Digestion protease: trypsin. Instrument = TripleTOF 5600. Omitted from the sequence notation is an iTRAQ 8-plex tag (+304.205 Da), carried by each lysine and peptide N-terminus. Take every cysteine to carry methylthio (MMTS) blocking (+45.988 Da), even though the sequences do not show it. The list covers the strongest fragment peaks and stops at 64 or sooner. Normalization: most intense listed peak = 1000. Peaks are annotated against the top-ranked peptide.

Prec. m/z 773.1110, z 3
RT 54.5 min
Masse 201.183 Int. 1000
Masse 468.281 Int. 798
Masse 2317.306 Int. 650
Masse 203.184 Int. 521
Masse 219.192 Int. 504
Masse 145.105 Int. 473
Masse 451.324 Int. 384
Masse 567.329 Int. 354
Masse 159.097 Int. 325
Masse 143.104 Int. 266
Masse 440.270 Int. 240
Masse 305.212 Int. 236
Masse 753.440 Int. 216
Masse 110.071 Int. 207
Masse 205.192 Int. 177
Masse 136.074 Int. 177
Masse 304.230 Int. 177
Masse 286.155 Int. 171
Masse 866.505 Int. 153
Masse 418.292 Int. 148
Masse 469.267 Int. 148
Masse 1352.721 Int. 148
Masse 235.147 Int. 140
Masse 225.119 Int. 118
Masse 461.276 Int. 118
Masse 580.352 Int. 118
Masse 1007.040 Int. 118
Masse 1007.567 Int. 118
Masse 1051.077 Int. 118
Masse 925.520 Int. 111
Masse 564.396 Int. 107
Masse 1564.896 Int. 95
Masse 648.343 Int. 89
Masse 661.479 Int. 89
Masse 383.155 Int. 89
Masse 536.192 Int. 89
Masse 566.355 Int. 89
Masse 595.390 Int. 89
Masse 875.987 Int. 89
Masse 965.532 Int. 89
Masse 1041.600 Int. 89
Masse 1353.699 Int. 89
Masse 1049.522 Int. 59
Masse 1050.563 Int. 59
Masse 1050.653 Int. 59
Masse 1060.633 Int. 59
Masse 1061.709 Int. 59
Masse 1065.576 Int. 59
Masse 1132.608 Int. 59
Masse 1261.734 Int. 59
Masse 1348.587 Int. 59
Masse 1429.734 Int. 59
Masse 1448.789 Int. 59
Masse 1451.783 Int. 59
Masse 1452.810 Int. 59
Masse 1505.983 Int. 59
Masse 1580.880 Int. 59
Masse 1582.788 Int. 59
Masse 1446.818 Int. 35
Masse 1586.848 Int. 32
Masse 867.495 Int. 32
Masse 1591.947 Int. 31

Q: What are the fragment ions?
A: 451.324 is y1 +K, 564.396 is y2 +L, 1060.633 is y6, 1352.721 is y8 +YE, 1451.783 is y9 +V, 1564.896 is y10 +L, 875.987 is y11^2 +W, 925.520 is y12^2 +V, 468.281 is b1 +Y, 567.329 is b2 +V, 866.505 is b4 +WL, 867.495 is y11-NH3^2, 440.270 is a1, 2317.306 is precursor, 536.192 is internal YEQD, 136.074 is Y immonium, 305.212 is intact tag

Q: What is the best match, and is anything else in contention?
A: YVWLVYEQDRPLK
Probability: 0.99

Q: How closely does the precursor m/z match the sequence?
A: The m/z calculates to 773.1103, so the error is +0.9 ppm.

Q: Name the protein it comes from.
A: Phosphatidylethanolamine-binding protein 1 (PEBP1, P30086), residues 120 to 132.

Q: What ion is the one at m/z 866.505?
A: The signal at m/z 866.505 is annotated b4: the first 4 residues (YVWL), charge 1+.

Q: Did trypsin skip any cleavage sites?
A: The peptide contains none.